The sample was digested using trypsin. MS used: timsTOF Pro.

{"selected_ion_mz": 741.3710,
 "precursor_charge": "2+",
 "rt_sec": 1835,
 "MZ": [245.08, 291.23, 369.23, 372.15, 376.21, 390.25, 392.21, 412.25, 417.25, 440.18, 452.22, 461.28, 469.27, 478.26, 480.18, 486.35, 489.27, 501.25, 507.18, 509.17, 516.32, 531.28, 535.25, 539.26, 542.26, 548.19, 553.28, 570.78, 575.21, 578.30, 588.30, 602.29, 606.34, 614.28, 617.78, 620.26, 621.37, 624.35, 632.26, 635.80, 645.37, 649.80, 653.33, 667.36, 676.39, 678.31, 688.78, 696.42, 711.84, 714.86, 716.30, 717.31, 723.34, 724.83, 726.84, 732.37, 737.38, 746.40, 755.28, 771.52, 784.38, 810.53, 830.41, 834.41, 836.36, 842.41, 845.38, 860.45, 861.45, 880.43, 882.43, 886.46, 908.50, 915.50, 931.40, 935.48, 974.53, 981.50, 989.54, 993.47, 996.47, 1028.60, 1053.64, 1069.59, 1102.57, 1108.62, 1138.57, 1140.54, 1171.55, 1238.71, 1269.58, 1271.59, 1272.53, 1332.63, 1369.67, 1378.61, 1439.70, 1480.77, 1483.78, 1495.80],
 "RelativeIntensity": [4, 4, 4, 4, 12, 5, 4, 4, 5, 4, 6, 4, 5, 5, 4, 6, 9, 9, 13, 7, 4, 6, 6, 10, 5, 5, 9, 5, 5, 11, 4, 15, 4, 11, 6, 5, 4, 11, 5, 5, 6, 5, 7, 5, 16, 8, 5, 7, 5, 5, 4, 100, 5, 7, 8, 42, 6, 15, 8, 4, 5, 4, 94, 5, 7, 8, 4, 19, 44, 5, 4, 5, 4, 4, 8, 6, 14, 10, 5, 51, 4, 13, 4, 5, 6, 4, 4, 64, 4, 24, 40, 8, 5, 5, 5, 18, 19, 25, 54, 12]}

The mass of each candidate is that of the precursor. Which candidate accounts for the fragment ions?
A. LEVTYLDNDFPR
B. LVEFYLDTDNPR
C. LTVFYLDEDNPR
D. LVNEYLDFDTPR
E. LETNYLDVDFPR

LVEFYLDTDNPR, candidate B. Matched b and y ions: 3 for A, 10 for B, 4 for C, 1 for D and 2 for E.

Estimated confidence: 99%
Annotated peaks: y6 at 717.31, y7 at 830.41, y9 at 1140.54, y8 at 993.47, parent-H2O++ at 732.37, y10 at 1269.58, y5 at 602.29, b8 at 981.50, internal VEFY at 539.26, b4 at 489.27, y4 at 501.25, y9++ at 570.78, a4 at 461.28